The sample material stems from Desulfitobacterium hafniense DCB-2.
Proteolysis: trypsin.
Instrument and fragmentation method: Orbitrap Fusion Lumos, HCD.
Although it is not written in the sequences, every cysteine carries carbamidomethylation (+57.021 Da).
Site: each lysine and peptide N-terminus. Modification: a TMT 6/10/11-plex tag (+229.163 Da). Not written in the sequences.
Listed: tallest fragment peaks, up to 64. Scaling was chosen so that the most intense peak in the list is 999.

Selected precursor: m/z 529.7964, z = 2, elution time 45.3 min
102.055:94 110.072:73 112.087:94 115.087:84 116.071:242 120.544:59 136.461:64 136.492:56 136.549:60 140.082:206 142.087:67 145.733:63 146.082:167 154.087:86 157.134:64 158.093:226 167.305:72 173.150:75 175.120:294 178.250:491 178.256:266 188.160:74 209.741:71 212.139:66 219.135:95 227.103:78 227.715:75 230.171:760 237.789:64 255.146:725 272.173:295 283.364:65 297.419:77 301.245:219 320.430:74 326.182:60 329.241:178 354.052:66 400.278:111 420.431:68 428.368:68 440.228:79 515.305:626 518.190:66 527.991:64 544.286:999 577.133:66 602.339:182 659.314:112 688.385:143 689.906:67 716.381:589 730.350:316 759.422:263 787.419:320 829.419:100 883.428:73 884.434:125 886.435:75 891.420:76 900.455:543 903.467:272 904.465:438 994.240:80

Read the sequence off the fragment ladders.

From precursor m/z 529.7964 and charge 2+, the neutral mass comes to 1057.578 Da.

The y ladder begins at 19.018 (water plus a proton) and is read from the C-terminus:
y1 175.120: +156.102 = R
y2 272.173: +97.053 = P
y? 544.286: +272.113 = a gap, not read here
y? 659.314: +115.028 = D
y? 730.350: +71.036 = A
The whole peptide (MH+) lies 328.24 above the last y ion, matching V with the terminal +229.16

With a proton (1.007) as the starting point, the b ladder from the N-terminus reads:
b1 329.241: +328.234 = V with the terminal +229.16
b2 400.278: +71.037 = A
b3 515.305: +115.027 = D
b4 602.339: +87.034 = S
b5 716.381: +114.042 = N
b6 787.419: +71.038 = A
Step from the last b ion to MH+ less water: 253.16 = tentatively P + R, order unknown

Match = VADSNAPR, mass (calc.) = 1057.572 Da.

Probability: 0.99
Identified fragments:
112.087  immonium R-NH3
158.093  y1-NH3
175.120  y1
230.171  tag ion
255.146  y2-NH3
272.173  y2
301.245  a1
326.182  y3-NH3
329.241  b1
400.278  b2
440.228  y4-NH3
515.305  b3
544.286  y5
602.339  b4
659.314  y6
688.385  a5
716.381  b5
730.350  y7
759.422  a6
787.419  b6